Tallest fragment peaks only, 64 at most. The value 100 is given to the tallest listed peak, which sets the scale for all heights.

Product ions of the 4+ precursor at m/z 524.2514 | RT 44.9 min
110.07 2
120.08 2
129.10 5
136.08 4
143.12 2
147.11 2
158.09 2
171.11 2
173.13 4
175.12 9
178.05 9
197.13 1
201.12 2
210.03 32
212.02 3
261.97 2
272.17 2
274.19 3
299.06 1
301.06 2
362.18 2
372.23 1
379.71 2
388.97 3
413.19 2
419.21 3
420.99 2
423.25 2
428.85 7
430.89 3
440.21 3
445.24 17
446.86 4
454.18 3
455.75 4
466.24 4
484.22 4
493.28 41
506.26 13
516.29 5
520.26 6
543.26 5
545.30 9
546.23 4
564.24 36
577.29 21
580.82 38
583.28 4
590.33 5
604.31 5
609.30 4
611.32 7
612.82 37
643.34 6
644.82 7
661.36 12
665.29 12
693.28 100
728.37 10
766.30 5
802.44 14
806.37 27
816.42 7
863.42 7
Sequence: ERYDEIANEM(+15.99)RHM(+15.99)LVR
Confidence: probable, 90%
Next best: none
Modifications: oxidation on M10 and oxidation on M13
Formula: C86H140N28O29S2
Monoisotopic mass: 2092.9782 Da
Mass error: -0.8 ppm
Share of listed intensity explained: 44%
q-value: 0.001
Residues the ladder does not order: E1-D4, N8-L14
Peak assignments: imm. H = 110.07; imm. Y = 136.08; y1-NH3 = 158.09; y1 = 175.12; y2 = 274.19; b4-H2O = 546.23; b4 = 564.24; y9-CH4SO^2 = 577.29; y9^2 = 609.30; y10-CH4SO^2 = 612.82; y10^2 = 644.82; a5 = 665.29; b5 = 693.28; b6 = 806.37

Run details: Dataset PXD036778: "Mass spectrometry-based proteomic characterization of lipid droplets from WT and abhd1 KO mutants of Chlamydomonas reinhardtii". The sample originates from Chlamydomonas reinhardtii. Conditions of this sample: material: isolated lipid droplets; treatment: nitrogen starvation; genotype: abhd1-2 knockout. Proteins were proteolysed with trypsin. The instrument in this experiment was Q Exactive HF.